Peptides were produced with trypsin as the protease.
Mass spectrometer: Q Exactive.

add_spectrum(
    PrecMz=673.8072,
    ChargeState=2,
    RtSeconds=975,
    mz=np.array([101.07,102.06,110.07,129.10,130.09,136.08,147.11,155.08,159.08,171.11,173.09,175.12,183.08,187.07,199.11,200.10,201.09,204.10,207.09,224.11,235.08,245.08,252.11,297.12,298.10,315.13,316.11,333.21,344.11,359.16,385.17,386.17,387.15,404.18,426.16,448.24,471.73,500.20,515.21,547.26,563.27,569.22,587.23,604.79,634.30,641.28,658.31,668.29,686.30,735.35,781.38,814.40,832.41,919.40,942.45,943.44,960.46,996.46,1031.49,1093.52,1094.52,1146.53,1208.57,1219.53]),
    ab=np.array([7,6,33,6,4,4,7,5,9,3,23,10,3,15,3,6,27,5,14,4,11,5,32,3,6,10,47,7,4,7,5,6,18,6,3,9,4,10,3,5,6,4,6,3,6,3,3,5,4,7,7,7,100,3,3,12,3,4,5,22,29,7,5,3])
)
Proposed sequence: AEDAQPTADDSVK - very strong
Formula: C54H87N15O25
Precursor error: +0.1 ppm
Share of listed intensity explained: 63%
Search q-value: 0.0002
Fragment matches:
- 147.11: y1
- 333.21: y3
- 448.24: y4
- 563.27: y5
- 634.30: y6
- 735.35: y7
- 832.41: y8
- 960.46: y9
- 1031.49: y10
- 1146.53: y11
- 201.09: b2
- 316.11: b3
- 387.15: b4
- 515.21: b5
- 129.10: y1-18
- 130.09: y1-17
- 814.40: y8-18
- 942.45: y9-18
- 943.44: y9-17
- 471.73: y9-18(2+)
- 183.08: b2-18
- 298.10: b3-18
- 173.09: a2
- 359.16: a4
- 159.08: int. DA-28
- 171.11: int. PT-28
- 187.07: int. DA
- 199.11: int. PT
- 200.10: int. AQ
- 245.08: int. ED
- 315.13: int. DAQ
- 385.17: int. PTAD
- 500.20: int. PTADD
- 587.23: int. PTADDS
- 101.07: imm(Q)
- 102.06: imm(E)